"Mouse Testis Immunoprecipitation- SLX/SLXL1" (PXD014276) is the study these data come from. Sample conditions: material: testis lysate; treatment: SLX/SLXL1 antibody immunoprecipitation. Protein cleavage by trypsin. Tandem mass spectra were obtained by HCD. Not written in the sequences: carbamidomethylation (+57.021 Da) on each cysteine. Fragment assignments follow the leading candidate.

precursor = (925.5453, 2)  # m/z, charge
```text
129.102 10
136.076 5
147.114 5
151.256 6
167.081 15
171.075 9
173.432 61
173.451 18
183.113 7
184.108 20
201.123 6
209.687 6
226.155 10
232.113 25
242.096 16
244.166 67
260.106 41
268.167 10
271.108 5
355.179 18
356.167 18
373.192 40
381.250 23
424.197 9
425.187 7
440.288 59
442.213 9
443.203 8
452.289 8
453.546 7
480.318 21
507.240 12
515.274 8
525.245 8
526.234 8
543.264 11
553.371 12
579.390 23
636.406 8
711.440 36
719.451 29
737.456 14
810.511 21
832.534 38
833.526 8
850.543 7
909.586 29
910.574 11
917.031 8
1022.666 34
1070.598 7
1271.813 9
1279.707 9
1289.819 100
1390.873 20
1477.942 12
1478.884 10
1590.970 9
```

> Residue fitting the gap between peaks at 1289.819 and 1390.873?
With a residue mass of 101.048, threonine (T) matches the gap of 101.054.

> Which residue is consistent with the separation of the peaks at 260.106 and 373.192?
The observed gap, 113.086, agrees with the residue mass of leucine or isoleucine (L/I), 113.084.

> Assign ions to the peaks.
y1 at 147.11, y2 at 244.17, y4 at 440.29, y5 at 553.37, y7 at 711.44, y8 at 810.51, y9 at 909.59, y10 at 1022.67, y13 at 1289.82, y14 at 1390.87, y16 at 1590.97, b2 at 260.11, b3 at 373.19, y1-H2O at 129.10, y2-H2O at 226.16, y6-H2O at 636.41, y13-H2O at 1271.81, b2-H2O at 242.10, b3-H2O at 355.18, b3-NH3 at 356.17, b4-H2O at 442.21, b4-NH3 at 443.20, b5-H2O at 543.26, b13-H2O at 1279.71, a2 at 232.11, precursor-NH3^2+ at 917.03, LS-H2O internal at 183.11, LS internal at 201.12, PGI internal at 268.17, PGII internal at 381.25, PGIIV internal at 480.32, PGIIVV internal at 579.39

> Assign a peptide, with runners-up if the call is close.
{"QMLSTPGIIVVGTIPVPK": "99%"}

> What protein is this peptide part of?
Cancer-related nucleoside-triphosphatase homolog (Ntpcr, Q9CQA9), residues 131 to 148.